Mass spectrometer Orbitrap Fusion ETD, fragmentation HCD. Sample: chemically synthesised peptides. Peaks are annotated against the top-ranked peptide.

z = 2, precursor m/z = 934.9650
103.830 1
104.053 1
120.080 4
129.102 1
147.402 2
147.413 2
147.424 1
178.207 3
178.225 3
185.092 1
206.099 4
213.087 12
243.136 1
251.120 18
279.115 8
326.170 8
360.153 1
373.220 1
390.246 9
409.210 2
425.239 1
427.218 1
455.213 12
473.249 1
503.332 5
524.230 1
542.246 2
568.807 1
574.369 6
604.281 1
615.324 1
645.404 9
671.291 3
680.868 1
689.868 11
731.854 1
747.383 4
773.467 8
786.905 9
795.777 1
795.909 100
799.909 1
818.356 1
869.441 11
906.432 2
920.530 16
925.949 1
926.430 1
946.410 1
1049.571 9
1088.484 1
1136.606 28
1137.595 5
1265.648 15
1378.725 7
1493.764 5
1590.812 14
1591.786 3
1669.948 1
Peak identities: imm M at 104.053, imm F at 120.080, y1-18 at 129.102, int(PD-28) at 185.092, int(PD) at 213.087, int(LE) at 243.136, a2 at 251.120, b2 at 279.115, int(PDL) at 326.170, int(FPD) at 360.153, y3-17 at 373.220, y3 at 390.246, int(PDLE) at 455.213, y4 at 503.332, int(PDLES) at 542.246, y10^2+ at 568.807, y5 at 574.369, b5 at 604.281, y6 at 645.404, int(PDLESE) at 671.291, y12-18^2+ at 680.868, y12^2+ at 689.868, y13^2+ at 747.383, y7 at 773.467, y14-18^2+ at 786.905, y14^2+ at 795.909, y15^2+ at 869.441, y8 at 920.530, p-18^2+ at 925.949, y9 at 1049.571, y10 at 1136.606, y10 isotope at 1137.595, y11 at 1265.648, y12 at 1378.725, y13 at 1493.764, y14 at 1590.812
Proposed sequence: MFPDLESEFQAAISRK [0.99]
Elemental formula: C83H129N21O26S
Calculated monoisotopic mass: 1867.9138 Da
Mass error: +0.9 ppm
Backbone bonds with an ion: 13 of 15
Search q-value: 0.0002
Precursor neutral mass: 1867.915 Da
Residues whose order the peaks leave open: S14-K16